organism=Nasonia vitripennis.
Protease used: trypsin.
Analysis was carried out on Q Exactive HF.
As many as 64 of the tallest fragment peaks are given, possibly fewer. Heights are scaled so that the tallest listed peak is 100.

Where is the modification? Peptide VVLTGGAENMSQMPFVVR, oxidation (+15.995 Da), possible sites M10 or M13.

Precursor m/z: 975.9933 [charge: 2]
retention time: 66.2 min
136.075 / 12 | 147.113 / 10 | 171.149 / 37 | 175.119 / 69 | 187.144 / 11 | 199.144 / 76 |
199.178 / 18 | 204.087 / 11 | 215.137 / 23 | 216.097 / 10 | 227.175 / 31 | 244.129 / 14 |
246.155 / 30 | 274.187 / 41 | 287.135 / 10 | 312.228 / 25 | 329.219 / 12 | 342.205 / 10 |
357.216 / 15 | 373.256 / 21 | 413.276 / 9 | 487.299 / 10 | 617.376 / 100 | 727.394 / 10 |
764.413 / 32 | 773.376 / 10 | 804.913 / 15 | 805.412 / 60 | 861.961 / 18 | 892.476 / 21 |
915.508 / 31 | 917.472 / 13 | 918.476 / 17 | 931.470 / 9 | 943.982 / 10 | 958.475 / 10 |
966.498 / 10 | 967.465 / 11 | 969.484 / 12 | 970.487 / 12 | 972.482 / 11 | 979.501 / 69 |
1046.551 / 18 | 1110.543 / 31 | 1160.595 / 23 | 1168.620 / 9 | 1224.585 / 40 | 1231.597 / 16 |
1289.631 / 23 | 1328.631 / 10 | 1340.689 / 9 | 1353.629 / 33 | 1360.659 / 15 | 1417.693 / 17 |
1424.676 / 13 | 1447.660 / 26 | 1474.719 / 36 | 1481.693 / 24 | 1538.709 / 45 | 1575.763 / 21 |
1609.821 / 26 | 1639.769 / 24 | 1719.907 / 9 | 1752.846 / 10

Agreement with y6 at 764.413, y7 at 892.476 and y8 at 979.501 is found for M13 but not for M10. The modification is assigned to M13: VVLTGGAENMSQM(+15.99)PFVVR.

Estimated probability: 99%
Ions assigned: 171.149 [a2], 175.119 [y1], 187.144 [internal-LT-28], 199.144 [b2], 215.137 [internal-LT], 216.097 [internal-SQ], 274.187 [y2], 287.135 [internal-TGGA], 312.228 [b3], 373.256 [y3], 413.276 [b4], 617.376 [y5], 727.394 [b8], 764.413 [y6], 892.476 [y7], 915.508 [y8-64], 972.482 [b10], 979.501 [y8], 1046.551 [y9-64], 1110.543 [y9], 1160.595 [y10-64], 1224.585 [y10], 1289.631 [y11-64], 1353.629 [y11], 1360.659 [y12-64], 1417.693 [y13-64], 1424.676 [y12], 1474.719 [y14-64], 1481.693 [y13], 1538.709 [y14], 1575.763 [y15-64], 1639.769 [y15], 1752.846 [y16]